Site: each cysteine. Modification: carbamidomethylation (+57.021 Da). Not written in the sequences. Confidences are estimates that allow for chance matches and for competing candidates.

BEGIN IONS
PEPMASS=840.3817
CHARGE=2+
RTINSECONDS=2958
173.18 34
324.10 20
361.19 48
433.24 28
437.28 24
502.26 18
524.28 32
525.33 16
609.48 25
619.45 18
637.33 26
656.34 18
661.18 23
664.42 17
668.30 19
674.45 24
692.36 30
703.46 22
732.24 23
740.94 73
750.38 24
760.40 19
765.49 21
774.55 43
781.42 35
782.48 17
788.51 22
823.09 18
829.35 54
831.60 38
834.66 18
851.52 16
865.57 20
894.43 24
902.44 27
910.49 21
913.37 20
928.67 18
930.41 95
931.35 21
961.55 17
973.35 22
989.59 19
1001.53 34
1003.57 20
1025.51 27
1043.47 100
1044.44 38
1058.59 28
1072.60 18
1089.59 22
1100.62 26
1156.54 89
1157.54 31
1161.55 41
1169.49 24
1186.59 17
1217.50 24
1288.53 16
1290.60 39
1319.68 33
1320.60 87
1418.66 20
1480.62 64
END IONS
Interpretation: SLCYIITHGDEKED, probable
Modifications: only the fixed ones | Formula: C71H110N18O27S | Calculated monoisotopic mass: 1678.7509 Da | Precursor mass error: -1.2 ppm | Matched intensity: 40% | Bonds covered: 6 of 13 | Protein: Myosin regulatory light chain 2, atrial isoform (MYL7, A0A6J0UJ33) | Protein positions: 159-172 | Protein's organism: Pogona vitticeps | Measured neutral mass: 1678.749 Da | Residues the ladder does not order: S1-C3, G9-D14
Labelled peaks: 173.18 is a2; 361.19 is b3; 502.26 is y4-18; 524.28 is b4; 619.45 is b5-18; 637.33 is b5; 692.36 is y6; 750.38 is b6; 829.35 is y7; 831.60 is precursor-18^2; 851.52 is b7; 913.37 is y8-17; 930.41 is y8; 931.35 is y8 isotope; 1025.51 is y9-18; 1043.47 is y9; 1044.44 is y9 isotope; 1156.54 is y10; 1157.54 is y10 isotope; 1319.68 is y11

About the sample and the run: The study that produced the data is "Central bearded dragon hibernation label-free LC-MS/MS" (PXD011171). The sample was taken from Pogona vitticeps. Enzyme used for proteolysis: trypsin. MS/MS acquired on Orbitrap Fusion Lumos. Fragment m/z values are accurate only to about 0.5.